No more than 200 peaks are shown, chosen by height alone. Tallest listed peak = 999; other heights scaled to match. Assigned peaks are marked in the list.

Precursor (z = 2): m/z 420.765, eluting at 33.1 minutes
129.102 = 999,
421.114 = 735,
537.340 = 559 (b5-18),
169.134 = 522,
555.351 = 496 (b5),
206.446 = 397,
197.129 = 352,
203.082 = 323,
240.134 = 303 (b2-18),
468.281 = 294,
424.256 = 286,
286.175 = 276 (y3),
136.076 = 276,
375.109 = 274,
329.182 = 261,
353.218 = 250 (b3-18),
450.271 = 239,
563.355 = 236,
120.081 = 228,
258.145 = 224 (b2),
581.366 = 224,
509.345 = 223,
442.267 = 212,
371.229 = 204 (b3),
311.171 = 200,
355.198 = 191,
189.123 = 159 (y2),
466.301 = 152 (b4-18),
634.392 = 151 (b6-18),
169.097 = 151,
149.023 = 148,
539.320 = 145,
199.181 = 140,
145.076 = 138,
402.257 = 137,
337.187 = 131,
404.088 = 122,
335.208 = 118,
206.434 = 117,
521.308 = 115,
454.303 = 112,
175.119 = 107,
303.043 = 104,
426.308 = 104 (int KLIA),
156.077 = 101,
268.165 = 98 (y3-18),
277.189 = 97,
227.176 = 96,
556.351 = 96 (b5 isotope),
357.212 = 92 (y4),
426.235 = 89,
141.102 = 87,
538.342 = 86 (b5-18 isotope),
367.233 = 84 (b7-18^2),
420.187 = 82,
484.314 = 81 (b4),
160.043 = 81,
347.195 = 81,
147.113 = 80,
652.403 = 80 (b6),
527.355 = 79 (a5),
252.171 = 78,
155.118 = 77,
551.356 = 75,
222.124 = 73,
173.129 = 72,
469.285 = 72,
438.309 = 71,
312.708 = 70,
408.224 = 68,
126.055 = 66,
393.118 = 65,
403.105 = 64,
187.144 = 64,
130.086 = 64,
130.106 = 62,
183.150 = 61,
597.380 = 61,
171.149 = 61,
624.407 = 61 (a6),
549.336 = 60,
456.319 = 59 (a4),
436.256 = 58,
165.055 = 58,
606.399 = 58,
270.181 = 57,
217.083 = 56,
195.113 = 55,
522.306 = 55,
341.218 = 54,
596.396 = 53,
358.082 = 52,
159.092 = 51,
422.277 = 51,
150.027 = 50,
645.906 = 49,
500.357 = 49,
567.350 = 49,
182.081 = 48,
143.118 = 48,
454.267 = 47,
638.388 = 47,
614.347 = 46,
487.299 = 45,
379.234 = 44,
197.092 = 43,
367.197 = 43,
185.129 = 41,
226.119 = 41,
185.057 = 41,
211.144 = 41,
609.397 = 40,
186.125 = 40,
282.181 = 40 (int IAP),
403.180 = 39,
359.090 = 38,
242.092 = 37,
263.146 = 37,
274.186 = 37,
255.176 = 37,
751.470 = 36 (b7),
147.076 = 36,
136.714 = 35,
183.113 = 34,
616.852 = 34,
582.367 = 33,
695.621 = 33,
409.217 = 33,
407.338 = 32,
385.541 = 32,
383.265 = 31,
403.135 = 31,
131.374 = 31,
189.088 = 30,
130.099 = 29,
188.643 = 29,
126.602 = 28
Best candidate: EKLIAPVA
How sure: almost certain, 98%
Could also be: none close
Chemical formula: C39H69N9O11 | Calculated mass: 839.5117 Da | Backbone bonds with an ion: 6 of 7 | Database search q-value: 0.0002 | Source protein: L-lactate dehydrogenase B chain (LDHB, P07195) | Species: Homo sapiens | Peptide ends: one end was not made by the enzyme | Residues whose order the peaks leave open: E1-K2

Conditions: The sample was obtained from Homo sapiens. The sample: material: organoid conditioned medium; treatment: forskolin; dose: 10 µM; time: 24 h secretion after 5 days differentiation; extract: 10 kDa filtrate, endogenous peptides. Proteolytic enzyme: trypsin. The mass spectrometer used was Q Exactive HF, with HCD as the fragmentation method.